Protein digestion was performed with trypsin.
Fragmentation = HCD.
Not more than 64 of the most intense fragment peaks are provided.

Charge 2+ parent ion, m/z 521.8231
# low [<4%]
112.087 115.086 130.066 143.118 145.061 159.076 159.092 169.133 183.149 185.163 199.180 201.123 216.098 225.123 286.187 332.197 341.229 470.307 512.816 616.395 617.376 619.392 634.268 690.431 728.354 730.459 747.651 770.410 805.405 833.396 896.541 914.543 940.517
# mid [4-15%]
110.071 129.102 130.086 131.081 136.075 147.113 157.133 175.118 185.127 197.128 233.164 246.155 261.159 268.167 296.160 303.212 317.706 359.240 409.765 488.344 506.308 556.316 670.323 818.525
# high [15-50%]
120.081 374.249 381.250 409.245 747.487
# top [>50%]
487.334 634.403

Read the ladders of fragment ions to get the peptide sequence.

With m/z 521.8231 and charge 2+, the precursor has a neutral mass of 1041.632 Da.

The y series goes from the C-terminus, and its starting value is water plus a proton (19.018):
y1 147.113: +128.095 = K
y2 303.212: +156.099 = R
y3 374.249: +71.037 = A
y4 487.334: +113.085 = L/I
y5 634.403: +147.069 = F
y6 747.487: +113.084 = L/I
y7 818.525: +71.038 = A
Subtract the last y ion from the whole peptide (MH+): 224.11 = an unread stretch

In the b series, reading runs from the N-terminus and begins at a proton (1.007):
b? 225.123: +224.116 = an unread stretch
b? 296.160: +71.037 = A
b? 409.245: +113.085 = L/I
b? 556.316: +147.071 = F
b? 896.541: +340.225 = an unread stretch
MH+ less water exceeds the last b ion by 128.09, corresponding to K

Putting the steps together: [224.116]ALFLARK. This is not a full sequence. Any L could be I.

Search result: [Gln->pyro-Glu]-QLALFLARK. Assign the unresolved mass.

The gap of 224.116 is [Gln->pyro-Glu]-QL, calculated 224.116.
Whole peptide: calculated 1041.634 Da, measured 1041.632.

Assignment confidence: almost certain, 99%
Annotation:
y1 147.11
y2 303.21
y3 374.25
y4 487.33
y5 634.40
y5++ 317.71
y6 747.49
y7 818.53
y7++ 409.77
b2 225.12
b3 296.16
b4 409.25
b5 556.32
b8 896.54
y1-H2O 129.10
y1-NH3 130.09
y2-NH3 286.19
y4-NH3 470.31
y5-NH3 617.38
y6-NH3 730.46
a2 197.13
a3 268.17
a4 381.25
precursor-H2O++ 512.82
LA-CO internal 157.13
LA internal 185.13
LF-CO internal 233.16
LF internal 261.16
ALF internal 332.20
LAR internal 341.23
imm. R-NH3 112.09
imm. F 120.08